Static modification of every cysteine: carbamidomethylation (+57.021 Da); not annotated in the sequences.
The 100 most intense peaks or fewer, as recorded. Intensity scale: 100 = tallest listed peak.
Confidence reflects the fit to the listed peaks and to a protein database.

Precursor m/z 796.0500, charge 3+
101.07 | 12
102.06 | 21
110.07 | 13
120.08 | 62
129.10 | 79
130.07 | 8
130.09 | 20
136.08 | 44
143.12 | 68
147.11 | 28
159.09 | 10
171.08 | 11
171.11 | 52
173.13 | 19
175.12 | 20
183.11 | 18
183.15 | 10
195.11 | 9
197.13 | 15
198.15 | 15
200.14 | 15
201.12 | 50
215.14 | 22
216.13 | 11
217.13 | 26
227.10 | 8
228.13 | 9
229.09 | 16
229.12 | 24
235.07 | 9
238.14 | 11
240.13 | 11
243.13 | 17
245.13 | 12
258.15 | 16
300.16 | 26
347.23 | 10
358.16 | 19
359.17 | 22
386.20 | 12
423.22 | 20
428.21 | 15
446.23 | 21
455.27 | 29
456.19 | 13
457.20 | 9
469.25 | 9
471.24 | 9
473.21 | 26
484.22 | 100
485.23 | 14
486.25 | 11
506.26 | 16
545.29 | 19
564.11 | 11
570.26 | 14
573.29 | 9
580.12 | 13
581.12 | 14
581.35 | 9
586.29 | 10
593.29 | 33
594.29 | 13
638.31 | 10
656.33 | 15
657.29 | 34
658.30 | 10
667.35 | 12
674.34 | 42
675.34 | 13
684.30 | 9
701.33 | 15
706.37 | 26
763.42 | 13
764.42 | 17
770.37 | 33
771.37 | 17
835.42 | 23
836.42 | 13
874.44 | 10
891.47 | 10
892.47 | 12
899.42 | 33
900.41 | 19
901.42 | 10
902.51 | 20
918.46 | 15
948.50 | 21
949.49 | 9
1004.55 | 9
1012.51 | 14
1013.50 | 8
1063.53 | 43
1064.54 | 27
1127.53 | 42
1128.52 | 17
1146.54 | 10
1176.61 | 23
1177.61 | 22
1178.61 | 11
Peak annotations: 147.11 = y1 +K, 423.22 = y3 +FE, 570.26 = y4 +M[Oxidation], 657.29 = y5 +S, 770.37 = y6 +I, 899.42 = y7 +E, 1012.51 = y8 +I, 1127.53 = y9 +D, 446.23 = b4, 545.29 = b5 +V, 674.34 = b6 +E, 386.20 = b7²⁺ +P, 918.46 = b8 +F, 1146.54 = b10 +NN, 129.10 = y1-H2O, 130.09 = y1-NH3, 258.15 = y2-H2O, 506.26 = y4-CH4SO, 593.29 = y5-CH4SO, 835.42 = y7-CH4SO, 948.50 = y8-CH4SO, 1063.53 = y9-CH4SO, 1176.61 = y10-CH4SO, 171.08 = b2-H2O, 300.16 = b3-NH3, 428.21 = b4-H2O, 656.33 = b6-H2O, 358.16 = int(EVE), 359.17 = int(PFN), 471.24 = int(IDIE), 473.21 = int(PFNN), 701.33 = int(PFNNID), 102.06 = imm. E, 120.08 = imm. F, 594.29 = y5-CH4SO+i, 658.30 = y5+i, 675.34 = b6+i, 771.37 = y6+i, 836.42 = y7-CH4SO+i, 900.41 = y7+i, 901.42 = y7+2i, 1064.54 = y9-CH4SO+i, 1128.52 = y9+i, 1177.61 = y10-CH4SO+i, 1178.61 = y10-CH4SO+2i
Possible identities: {"TSKEVEPFNNIDIEISM[Oxidation]FEK": 0.90}
Share of listed intensity explained: 51%
Bond coverage: 14 of 19
Observed mass: 2385.128 Da

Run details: The specimen is from Homo sapiens. Sample details: material: peripheral blood mononuclear cells; treatment: inflammatory stimulation; extract: nuclear proteins; method: Q Exactive LC-MS/MS. Enzymatic digestion was performed using trypsin. Fragmented by HCD.